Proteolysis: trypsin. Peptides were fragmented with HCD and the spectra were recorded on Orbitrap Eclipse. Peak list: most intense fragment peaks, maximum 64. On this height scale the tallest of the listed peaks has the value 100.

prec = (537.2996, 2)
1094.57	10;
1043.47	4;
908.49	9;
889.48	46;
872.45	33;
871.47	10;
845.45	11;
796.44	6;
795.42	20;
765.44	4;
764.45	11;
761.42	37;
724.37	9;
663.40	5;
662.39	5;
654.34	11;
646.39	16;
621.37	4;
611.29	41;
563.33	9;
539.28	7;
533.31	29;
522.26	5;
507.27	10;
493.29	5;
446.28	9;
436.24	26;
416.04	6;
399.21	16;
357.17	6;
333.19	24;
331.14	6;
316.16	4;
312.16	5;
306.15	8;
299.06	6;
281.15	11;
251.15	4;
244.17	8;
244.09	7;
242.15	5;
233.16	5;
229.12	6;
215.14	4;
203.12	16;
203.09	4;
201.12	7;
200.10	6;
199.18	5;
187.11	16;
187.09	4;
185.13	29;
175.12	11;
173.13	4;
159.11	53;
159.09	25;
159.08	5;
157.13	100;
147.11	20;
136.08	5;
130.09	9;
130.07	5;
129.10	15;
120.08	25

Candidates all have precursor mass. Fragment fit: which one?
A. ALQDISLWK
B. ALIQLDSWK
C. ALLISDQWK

Choose A, ALQDISLWK. The b and y ion matches total 8 for A, 4 for B and 4 for C.

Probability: 0.99
Ion assignments:
y1+	147.11
y2+	333.19
y3+	446.28
y4+	533.31
y5+	646.39
y6+	761.42
y7+	889.48
b2+	185.13
y1-H2O+	129.10
y1-NH3+	130.09
y7-H2O+	871.47
y7-NH3+	872.45
y7-H2O++	436.24
a2+	157.13
internal-IS-CO	173.13
internal-IS	201.12
internal-DI	229.12
internal-LQ	242.15
internal-QD	244.09
internal-LQD	357.17
Imm-W	159.09
Further peaks fit a co-eluting peptide: SVMAQWLAIPDHSR [z=3] - y1+ 175.12, b2+ 187.11, y3+ 399.21, y5+ 611.29, y6+ 724.37, y8+ 908.49, y9+ 1094.57